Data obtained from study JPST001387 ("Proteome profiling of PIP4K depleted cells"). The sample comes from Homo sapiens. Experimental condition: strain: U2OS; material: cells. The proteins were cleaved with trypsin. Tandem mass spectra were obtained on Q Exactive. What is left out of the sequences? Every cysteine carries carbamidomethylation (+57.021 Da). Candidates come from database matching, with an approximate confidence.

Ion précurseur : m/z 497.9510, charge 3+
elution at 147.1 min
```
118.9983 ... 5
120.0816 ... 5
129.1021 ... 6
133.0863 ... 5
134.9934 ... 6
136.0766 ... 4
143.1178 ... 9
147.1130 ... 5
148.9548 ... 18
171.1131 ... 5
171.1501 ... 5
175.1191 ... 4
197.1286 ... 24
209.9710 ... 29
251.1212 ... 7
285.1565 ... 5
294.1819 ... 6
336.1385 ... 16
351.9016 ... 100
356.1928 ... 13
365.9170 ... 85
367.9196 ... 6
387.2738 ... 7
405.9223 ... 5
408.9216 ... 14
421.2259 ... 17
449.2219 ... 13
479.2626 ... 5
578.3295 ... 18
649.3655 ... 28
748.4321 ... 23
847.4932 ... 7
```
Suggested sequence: MFGIPVVVAVNAFK (99%)
Chemical formula: C72H114N16O16S
Precursor mass error: -0.5 ppm
Backbone bonds with an ion: 9 of 13
Taxon: Homo sapiens
Precursor neutral mass: 1490.831 Da
Residues whose order the peaks leave open: M1-G3, P5-V6, N11-A12
Interpreted peaks: [(120.0816, "F immonium"), (129.1021, "y1-H2O"), (147.1130, "y1"), (251.1212, "a2"), (285.1565, "internal AVN"), (294.1819, "y2"), (336.1385, "b3"), (356.1928, "internal AVNA"), (421.2259, "a4"), (449.2219, "b4"), (479.2626, "y4"), (578.3295, "y5"), (649.3655, "y6"), (748.4321, "y7"), (847.4932, "y8")]